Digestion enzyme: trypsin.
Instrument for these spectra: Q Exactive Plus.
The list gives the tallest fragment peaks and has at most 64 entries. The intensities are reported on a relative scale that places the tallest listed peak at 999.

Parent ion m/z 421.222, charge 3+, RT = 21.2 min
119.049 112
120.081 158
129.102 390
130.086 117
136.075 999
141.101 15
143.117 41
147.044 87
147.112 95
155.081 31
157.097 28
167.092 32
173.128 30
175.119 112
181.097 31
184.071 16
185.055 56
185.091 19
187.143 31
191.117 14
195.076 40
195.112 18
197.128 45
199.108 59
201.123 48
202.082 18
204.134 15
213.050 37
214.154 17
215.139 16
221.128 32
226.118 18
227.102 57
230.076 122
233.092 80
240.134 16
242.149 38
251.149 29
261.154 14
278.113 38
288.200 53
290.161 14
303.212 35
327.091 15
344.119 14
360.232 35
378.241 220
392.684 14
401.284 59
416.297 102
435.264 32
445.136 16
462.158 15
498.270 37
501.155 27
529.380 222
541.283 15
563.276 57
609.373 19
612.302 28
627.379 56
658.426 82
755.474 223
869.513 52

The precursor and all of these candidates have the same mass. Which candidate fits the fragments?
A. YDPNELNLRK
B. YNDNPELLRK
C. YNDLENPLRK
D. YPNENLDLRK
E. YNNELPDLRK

It is B, YNDNPELLRK.

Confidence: near certain
Interpreted peaks:
  129.102 y1-H2O
  130.086 y1-NH3
  136.075 imm. Y
  147.112 y1
  199.108 internal PE-CO
  202.082 internal ND-CO
  227.102 internal PE
  230.076 internal ND
  278.113 b2
  303.212 y2
  344.119 internal NDN
  378.241 y6 2+
  416.297 y3
  435.264 y7 2+
  529.380 y4
  541.283 y9-NH3 2+
  609.373 internal PELLR
  658.426 y5
  755.474 y6
  869.513 y7